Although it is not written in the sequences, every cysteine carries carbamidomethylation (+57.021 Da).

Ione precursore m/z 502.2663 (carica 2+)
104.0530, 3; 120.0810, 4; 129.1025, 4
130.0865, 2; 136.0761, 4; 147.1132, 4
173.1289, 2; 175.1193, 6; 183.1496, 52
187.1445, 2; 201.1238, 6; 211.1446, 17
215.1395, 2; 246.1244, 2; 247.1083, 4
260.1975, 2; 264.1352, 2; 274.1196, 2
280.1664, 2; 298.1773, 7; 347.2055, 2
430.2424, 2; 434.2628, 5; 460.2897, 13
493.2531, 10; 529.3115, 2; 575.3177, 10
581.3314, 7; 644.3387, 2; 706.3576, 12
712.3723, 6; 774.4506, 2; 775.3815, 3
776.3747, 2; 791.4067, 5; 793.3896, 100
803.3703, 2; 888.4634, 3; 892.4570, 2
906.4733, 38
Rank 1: PLSMDLTAR
Reliability: 0.99
Formula: C42H74N12O14S
Theoretical neutral mass: 1002.5168 Da
Share of listed intensity explained: 79%
Cleavages seen: 7 of 8
Protein match: Uncharacterized protein KIAA1671 (KIAA1671, Q9BY89)
Protein positions: 282-290
Fragment ions:
- immonium M, 104.0530
- int(LS-CO), 173.1289
- y1, 175.1193
- a2, 183.1496
- int(LT-CO), 187.1445
- int(LS), 201.1238
- b2, 211.1446
- int(LT), 215.1395
- b3-H2O, 280.1664
- b3, 298.1773
- y3, 347.2055
- y4, 460.2897
- y5, 575.3177
- y6, 706.3576
- y7-H2O, 775.3815
- y7, 793.3896
- y8-H2O, 888.4634
- y8, 906.4733

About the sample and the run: The sample was sourced from Homo sapiens. The sample: strain: HEK-293T; material: cells; genotype: Flag empty vector; treatment: anti-Flag immunoprecipitation; time: 48 h after transfection; extract: Flag M2-agarose pull-down, SDS-PAGE. The proteins had been digested by trypsin. Recorded with HCD fragmentation (instrument: Orbitrap Fusion Lumos).